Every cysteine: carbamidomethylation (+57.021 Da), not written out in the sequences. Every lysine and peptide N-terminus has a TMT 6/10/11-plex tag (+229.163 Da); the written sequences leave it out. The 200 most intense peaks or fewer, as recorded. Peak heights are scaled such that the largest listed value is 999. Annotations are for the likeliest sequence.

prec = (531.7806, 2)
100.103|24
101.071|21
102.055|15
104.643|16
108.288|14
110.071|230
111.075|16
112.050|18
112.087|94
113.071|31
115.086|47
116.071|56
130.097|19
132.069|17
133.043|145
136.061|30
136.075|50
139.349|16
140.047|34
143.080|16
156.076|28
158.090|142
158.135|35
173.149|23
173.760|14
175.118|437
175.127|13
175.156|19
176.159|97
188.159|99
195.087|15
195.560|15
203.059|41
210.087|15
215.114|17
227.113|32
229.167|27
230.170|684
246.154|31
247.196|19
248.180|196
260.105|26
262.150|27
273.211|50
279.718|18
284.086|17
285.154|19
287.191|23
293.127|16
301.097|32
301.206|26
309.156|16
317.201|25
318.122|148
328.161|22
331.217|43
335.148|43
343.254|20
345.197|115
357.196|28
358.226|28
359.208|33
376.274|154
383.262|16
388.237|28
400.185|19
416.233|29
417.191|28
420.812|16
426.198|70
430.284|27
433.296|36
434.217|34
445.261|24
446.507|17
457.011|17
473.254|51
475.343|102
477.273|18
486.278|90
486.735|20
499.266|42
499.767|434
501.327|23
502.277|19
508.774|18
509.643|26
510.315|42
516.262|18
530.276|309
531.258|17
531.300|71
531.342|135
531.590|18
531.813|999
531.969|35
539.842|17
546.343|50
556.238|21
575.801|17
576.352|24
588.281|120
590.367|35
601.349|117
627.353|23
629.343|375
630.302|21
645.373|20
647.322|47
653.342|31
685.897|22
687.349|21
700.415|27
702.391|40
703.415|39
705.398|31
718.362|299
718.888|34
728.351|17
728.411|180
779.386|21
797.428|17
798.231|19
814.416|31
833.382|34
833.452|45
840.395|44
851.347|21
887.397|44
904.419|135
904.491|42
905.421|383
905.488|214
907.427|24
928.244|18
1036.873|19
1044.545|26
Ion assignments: {"175.118": "y1", "335.148": "y2", "434.217": "y3", "647.322": "y5", "718.362": "y6", "345.197": "b1", "416.233": "b2", "629.343": "b4", "728.411": "b5", "158.090": "y1-NH3", "318.122": "y2-NH3", "417.191": "y3-NH3", "516.262": "y4-NH3", "630.302": "y5-NH3", "317.201": "a1", "388.237": "a2", "502.277": "a3", "601.349": "a4", "700.415": "a5", "285.154": "internal-ANV", "112.087": "imm(R-NH3)", "133.043": "imm(C(cam))", "230.170": "tag ion"}
What it could be:
  DANVVCR	0.95
PTMs: only the fixed ones; Molecular formula: C40[13C]4H76N13[15N]O14S; Calculated mass: 1061.5491 Da; Backbone bonds with an ion: 5 of 6; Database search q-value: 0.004

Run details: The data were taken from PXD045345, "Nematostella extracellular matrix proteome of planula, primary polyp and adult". Sample species: Nematostella vectensis. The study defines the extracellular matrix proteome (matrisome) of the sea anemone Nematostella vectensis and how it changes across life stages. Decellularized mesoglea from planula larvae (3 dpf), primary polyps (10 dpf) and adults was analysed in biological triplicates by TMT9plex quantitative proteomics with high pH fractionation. Conditions of this sample: material: decellularized mesoglea (extracellular matrix). The digest was prepared with trypsin. MS instrument: Q Exactive.